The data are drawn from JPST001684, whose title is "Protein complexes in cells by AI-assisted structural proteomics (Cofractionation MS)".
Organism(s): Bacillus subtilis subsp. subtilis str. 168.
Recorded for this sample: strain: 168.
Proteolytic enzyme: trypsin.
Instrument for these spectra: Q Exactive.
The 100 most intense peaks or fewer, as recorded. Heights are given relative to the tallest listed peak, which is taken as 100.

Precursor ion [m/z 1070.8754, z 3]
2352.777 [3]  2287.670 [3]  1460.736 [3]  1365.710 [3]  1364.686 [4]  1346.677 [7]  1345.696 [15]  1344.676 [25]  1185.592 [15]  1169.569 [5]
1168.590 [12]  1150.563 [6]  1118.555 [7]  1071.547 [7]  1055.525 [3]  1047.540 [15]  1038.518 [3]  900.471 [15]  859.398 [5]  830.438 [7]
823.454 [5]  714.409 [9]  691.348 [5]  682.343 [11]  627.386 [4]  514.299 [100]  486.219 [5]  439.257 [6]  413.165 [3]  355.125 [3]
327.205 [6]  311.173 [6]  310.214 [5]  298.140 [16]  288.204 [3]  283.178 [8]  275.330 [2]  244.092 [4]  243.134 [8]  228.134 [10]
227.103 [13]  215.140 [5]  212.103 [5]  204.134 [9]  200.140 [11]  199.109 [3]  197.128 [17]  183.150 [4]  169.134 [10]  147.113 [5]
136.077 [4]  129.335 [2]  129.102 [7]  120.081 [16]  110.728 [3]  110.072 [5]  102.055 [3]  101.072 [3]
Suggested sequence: QVVPVHYNTFPVIEQDPEAFADSLPGGVGK
Reliability: 90%
Precursor error: +0.3 ppm | Explained intensity: 80% | Bonds covered: 13 of 29 | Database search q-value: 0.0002 | Taxon: Bacillus subtilis | Observed mass: 3209.604 Da | Stretches of unproven order: Q1-V2, P4-Y7, N8-T9, P11-D16, P17-A19, A21-D22, P25-V28
Fragment matches: 147.113: y1, 204.134: y2, 514.299: y6, 627.386: y7, 714.409: y8, 900.471: y10, 1047.540: y11, 1344.676: y14, 228.134: b2, 327.205: b3, 823.454: b7, 1038.518: b9, 1185.592: b10, 129.102: y1-18, 1168.590: b10-17, 1364.686: b12-17, 101.072: a1, 200.140: a2, 169.134: VP-28 internal, 197.128: VP internal, 199.109: PE-28 internal, 212.103: PGG internal, 215.140: IE-28 internal, 227.103: PE internal, 243.134: IE internal, 244.092: QD internal, 298.140: PEA internal, 310.214: PVI internal, 311.173: PGGV internal, 413.165: DPEA internal, 439.257: PVIE internal, 486.219: IEQD internal, 682.343: PVIEQD internal, 102.055: immonium E, 110.072: immonium H, 120.081: immonium F, 136.077: immonium Y